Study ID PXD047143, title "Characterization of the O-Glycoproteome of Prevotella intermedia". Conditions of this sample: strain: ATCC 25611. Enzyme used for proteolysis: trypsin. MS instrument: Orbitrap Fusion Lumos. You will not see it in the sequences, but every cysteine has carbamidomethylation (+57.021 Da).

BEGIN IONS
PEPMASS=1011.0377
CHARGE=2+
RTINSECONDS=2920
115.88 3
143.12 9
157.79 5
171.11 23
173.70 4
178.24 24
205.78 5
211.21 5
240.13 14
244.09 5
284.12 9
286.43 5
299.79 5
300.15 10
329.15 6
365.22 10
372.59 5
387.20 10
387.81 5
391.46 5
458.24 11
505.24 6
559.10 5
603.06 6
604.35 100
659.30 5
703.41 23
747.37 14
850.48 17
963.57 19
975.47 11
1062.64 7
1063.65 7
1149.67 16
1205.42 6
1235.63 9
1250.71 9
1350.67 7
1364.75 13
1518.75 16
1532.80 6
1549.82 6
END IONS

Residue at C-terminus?
Lysine [K].

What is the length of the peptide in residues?
Length: 20 residues.

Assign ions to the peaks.
y3 +FAK at 365.22, y6 +PAA at 604.35, y7 +V at 703.41, y8 +F at 850.48, y9 +I at 963.57, y10 +V at 1062.64, y11 +S at 1149.67, y12 +T at 1250.71, y13 +N at 1364.75, b2 +AV at 171.11, b3 +E at 300.15, y15-NH3 at 1532.80, a2 at 143.12, int(PAA) at 240.13, int(PAAF) at 387.20, int(PAAFA) at 458.24, y10 13C at 1063.65

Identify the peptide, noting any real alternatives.
AVEATNANTSVIFVPAAFAK - confident, 99%